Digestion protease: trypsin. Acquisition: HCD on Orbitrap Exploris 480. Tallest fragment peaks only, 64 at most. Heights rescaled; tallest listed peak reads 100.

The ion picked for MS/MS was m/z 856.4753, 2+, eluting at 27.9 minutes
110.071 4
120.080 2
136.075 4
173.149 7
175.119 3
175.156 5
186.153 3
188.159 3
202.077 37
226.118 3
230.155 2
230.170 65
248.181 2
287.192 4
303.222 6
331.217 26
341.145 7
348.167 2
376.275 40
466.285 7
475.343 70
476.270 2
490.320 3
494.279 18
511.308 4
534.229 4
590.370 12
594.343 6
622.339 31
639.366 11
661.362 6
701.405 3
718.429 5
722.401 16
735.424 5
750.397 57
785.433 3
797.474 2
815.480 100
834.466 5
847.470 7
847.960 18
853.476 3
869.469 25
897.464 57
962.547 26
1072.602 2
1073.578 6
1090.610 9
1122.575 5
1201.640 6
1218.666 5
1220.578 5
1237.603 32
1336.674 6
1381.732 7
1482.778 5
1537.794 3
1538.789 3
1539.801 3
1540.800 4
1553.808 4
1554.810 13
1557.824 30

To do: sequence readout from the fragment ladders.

Precursor: m/z 856.4753; charge: 2+; neutral mass: 1710.936 Da.

Here is the y series, read from the C-terminus and starting from water plus a proton (19.018):
y1 376.275: +357.257 = K(+229.16)
y2 475.343: +99.068 = V
y3 590.370: +115.027 = D
y4 718.429: +128.059 = Q
y5 815.480: +97.051 = P
y6 962.547: +147.067 = F
y7 1090.610: +128.063 = Q
y8 1218.666: +128.056 = Q
y9 1381.732: +163.066 = Y
From the final y ion to the full peptide (MH+): 330.21 = T with the terminal +229.16

From a start of one proton (1.007), the b ions read from the N-terminal end:
b1 331.217: +330.210 = T with the terminal +229.16
b2 494.279: +163.062 = Y
b3 622.339: +128.060 = Q
b4 750.397: +128.058 = Q
b5 897.464: +147.067 = F
b7 1122.575: +225.111 = a gap (could be P + Q, in either order)
b8 1237.603: +115.028 = D
b9 1336.674: +99.071 = V
From the final b ion to the full peptide (MH+, water subtracted): 357.26 = K(+229.16)

The sequence assigned to this spectrum is (tmt)-TYQQFPQDVK(tmt), and its computed mass is 1710.935 Da.

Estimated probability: 0.99
Peak annotations: [(815.48, "y(5)"), (475.34, "y(2)"), (230.17, "cleaved tag"), (750.40, "b(4)"), (897.46, "b(5)"), (376.28, "y(1)"), (1237.60, "b(8)"), (622.34, "b(3)"), (331.22, "b(1)"), (962.55, "y(6)"), (869.47, "a(5)"), (494.28, "b(2)"), (847.96, "precursor-NH3^2"), (722.40, "a(4)"), (590.37, "y(3)"), (1090.61, "y(7)"), (1381.73, "y(9)"), (466.29, "a(2)"), (847.47, "precursor-H2O^2"), (341.15, "internal PQD"), (1201.64, "y(8)-NH3"), (303.22, "a(1)"), (1073.58, "y(7)-NH3"), (1336.67, "b(9)"), (594.34, "a(3)"), (718.43, "y(4)"), (1122.58, "b(7)"), (1218.67, "y(8)"), (1220.58, "b(8)-NH3"), (136.08, "imm(Y)"), (226.12, "internal PQ"), (701.41, "y(4)-NH3"), (120.08, "imm(F)"), (476.27, "b(2)-H2O"), (1072.60, "y(7)-H2O"), (797.47, "y(5)-H2O")]